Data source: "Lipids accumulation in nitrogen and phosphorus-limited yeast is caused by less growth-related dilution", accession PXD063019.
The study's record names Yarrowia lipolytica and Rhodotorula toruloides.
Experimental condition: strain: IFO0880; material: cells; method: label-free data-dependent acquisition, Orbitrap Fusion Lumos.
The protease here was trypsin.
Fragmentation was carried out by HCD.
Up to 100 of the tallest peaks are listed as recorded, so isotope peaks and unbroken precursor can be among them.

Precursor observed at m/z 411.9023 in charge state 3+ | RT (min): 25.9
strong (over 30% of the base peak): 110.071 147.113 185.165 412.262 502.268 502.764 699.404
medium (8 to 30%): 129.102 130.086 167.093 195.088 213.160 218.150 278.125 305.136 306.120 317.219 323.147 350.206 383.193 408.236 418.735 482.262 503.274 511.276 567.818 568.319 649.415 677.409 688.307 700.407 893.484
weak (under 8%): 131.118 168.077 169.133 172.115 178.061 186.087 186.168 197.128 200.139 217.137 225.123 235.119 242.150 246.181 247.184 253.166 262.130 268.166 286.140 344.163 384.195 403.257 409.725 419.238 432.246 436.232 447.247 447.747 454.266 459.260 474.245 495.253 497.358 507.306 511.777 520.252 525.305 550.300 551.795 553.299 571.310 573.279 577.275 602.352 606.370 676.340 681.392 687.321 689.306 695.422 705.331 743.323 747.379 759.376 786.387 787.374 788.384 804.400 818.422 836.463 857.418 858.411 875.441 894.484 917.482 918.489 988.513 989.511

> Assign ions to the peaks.
147.113 is y1 +K; 218.150 is y2 +A; 317.219 is y3 +V; 432.246 is y4 +D; 602.352 is y6 +VA; 699.404 is y7 +P; 350.206 is y7++; 836.463 is y8 +H; 418.735 is y8++; 893.484 is y9 +G; 447.247 is y9++; 511.276 is y10++ +Q; 567.818 is y11++ +I; 213.160 is b2 +VI; 917.482 is b9; 129.102 is y1-H2O; 130.086 is y1-NH3; 200.139 is y2-H2O; 681.392 is y7-H2O; 502.268 is y10-H2O++; 502.764 is y10-NH3++; 185.165 is a2; 167.093 is int GH-CO; 169.133 is int PV-CO; 186.087 is int QG; 195.088 is int GH; 197.128 is int PV; 235.119 is int HP; 242.150 is int IQ; 268.166 is int PVA; 286.140 is int VAD; 323.147 is int QGH; 383.193 is int PVAD; 436.232 is int IQGH; 482.262 is int PVADV; 553.299 is int PVADVA; 110.071 is immonium H; 186.168 is a2 iso1; 384.195 is int PVAD iso1; 419.238 is y8++ iso1; 447.747 is y9++ iso1; 511.777 is y10++ iso1; 568.319 is y11++ iso1; 700.407 is y7 iso1; 894.484 is y9 iso1; 918.489 is b9 iso1

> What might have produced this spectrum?
VIQGHPVADVAK
Confidence: 85%
Alternative assignments: VLQGHPVADVAK (10%)
The I/L forms fit the peaks equally well.

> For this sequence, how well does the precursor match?
The computed m/z is 411.9032; the error is therefore -2.1 ppm.

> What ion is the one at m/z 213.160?
At m/z 213.160 the ion is b2, which denotes the first 2 residues (VI), charge 1+.